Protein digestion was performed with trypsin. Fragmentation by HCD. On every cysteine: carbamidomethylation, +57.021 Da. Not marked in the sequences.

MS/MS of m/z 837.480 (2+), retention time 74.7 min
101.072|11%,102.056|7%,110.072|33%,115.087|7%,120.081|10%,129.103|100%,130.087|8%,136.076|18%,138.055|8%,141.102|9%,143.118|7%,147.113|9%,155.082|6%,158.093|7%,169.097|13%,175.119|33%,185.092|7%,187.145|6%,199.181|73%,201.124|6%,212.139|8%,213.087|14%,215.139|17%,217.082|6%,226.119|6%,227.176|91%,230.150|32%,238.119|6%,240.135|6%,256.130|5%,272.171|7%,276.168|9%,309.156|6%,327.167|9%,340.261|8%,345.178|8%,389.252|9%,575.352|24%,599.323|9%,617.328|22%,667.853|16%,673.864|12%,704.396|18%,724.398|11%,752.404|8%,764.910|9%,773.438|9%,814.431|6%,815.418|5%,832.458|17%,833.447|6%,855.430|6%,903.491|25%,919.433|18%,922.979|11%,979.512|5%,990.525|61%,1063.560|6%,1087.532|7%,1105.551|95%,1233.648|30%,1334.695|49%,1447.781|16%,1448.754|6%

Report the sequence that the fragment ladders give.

Precursor neutral mass is 1672.945 Da (m/z 837.480, charge state 2+).

y series, C-terminal end first, starting from the mass of water plus a proton (19.018):
y1 175.119: +156.101 = R
y2 276.168: +101.049 = T
y3 389.252: +113.084 = L/I
y5 575.352: +186.100 = a gap, perhaps S + V
y6 704.396: +129.044 = E
y7 832.458: +128.062 = Q
y8 903.491: +71.033 = A
y9 990.525: +87.034 = S
y10 1105.551: +115.026 = D
y11 1233.648: +128.097 = K
y12 1334.695: +101.047 = T
y13 1447.781: +113.086 = L/I
The last y ion falls 226.17 short of MH+, which corresponds to a mass that would fit L/I + L/I

b ions in order from the N-terminus, measured from a proton (1.007):
b2 227.176: +226.169 = a mass that would fit L/I + L/I
b3 340.261: +113.085 = L/I

Reading, N- to C-terminus: <gap 226.169>LTKDSAQE<gap 186.100>LTR (unresolved stretches are given as masses). Leu and Ile weigh the same, so both are written L.

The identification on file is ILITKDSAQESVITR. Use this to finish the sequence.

Gap 226.169 -> IL (226.168)
Gap 186.100 -> SV (186.100)
The whole peptide comes to 1672.936 Da, against 1672.945 measured.

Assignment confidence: good
Labelled peaks: 1105.551 y(10) | 227.176 b(2) | 199.181 a(2) | 990.525 y(9) | 1334.695 y(12) | 175.119 y(1) | 230.150 int. TK | 1233.648 y(11) | 903.491 y(8) | 575.352 y(5) | 617.328 y(11)(2+) | 704.396 y(6) | 832.458 y(7) | 215.139 int. IT | 1447.781 y(13) | 667.853 y(12)(2+) | 724.398 y(13)(2+) | 101.072 imm(Q) | 327.167 int. TKD-H2O | 276.168 y(2) | 389.252 y(3) | 345.178 int. TKD | 340.261 b(3) | 212.139 int. TK-H2O | 1087.532 y(10)-H2O | 158.093 y(1)-NH3 | 102.056 imm(E) | 217.082 int. ES | 187.145 int. IT-CO